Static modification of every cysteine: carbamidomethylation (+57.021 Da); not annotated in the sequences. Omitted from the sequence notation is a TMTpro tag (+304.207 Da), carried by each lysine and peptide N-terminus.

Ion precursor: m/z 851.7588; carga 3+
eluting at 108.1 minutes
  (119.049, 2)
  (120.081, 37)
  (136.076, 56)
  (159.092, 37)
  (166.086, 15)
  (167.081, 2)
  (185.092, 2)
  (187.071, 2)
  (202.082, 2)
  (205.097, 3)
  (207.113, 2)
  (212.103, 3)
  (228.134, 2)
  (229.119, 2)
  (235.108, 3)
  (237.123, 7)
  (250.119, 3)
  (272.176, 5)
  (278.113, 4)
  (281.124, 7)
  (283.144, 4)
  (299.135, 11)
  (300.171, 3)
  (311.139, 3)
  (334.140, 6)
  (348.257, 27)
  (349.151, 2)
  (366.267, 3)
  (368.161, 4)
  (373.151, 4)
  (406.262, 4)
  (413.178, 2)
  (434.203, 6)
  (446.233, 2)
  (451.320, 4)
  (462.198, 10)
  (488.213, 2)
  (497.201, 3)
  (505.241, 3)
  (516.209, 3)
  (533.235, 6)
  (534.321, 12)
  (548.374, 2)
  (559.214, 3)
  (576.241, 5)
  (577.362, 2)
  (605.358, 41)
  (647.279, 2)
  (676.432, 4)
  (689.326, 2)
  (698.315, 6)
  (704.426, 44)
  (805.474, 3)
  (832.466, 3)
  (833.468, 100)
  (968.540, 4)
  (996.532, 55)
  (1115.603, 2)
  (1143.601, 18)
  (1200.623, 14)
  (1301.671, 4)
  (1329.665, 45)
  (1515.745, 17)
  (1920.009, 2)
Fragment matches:
y1 +F: 166.086
y2 +A: 237.123
y6: 698.315
b1 +T: 406.262
b2 +Q: 534.321
b3 +A: 605.358
b4 +V: 704.426
b5 +E: 833.468
b6 +Y: 996.532
b7 +F: 1143.601
b8 +G: 1200.623
b9 +E: 1329.665
b10 +W: 1515.745
y4-17: 497.201
a3: 577.362
a4: 676.432
a5: 805.474
a6: 968.540
a7: 1115.603
a9: 1301.671
int(PS-18): 167.081
int(PS): 185.092
int(GE): 187.071
int(SN): 202.082
int(FG): 205.097
int(YA-28): 207.113
int(NP): 212.103
int(LN): 228.134
int(VE): 229.119
int(YA): 235.108
int(NY-28): 250.119
int(WI-28): 272.176
int(NY): 278.113
int(NPS-18): 281.124
int(YF-28): 283.144
int(NPS): 299.135
int(WI): 300.171
int(YF): 311.139
int(FGE): 334.140
int(NYA): 349.151
int(YFG): 368.161
int(GEW): 373.151
int(NPSN): 413.178
int(PSNY): 462.198
int(PSNYA): 533.235
imm(F): 120.081
imm(Y): 136.076
imm(W): 159.092
Suggested sequence: TQAVEYFGEWILNPSNYAF
Estimated confidence: near certain
Elemental formula: C115[13C]7H170N24[15N]2O34; Monoisotopic mass: 2552.2548 Da; Explained intensity: 90%; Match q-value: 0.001; Protein match: MAP kinase-activating death domain protein (Madd, O08873); Location: 544-562; Organism: Rattus norvegicus; Observed mass: 2552.255 Da; Order taken from the database: I11-N13, P14-Y17

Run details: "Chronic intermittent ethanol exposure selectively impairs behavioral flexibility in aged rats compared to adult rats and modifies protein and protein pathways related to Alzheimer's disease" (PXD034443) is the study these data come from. Sample: Rattus norvegicus. Experimental condition: material: hippocampus; time: young adult (8 weeks old at start); tmt mix: ethanol gavage and water gavage rats; fraction: 12. Protein digestion was performed with trypsin. Run on Q Exactive HF.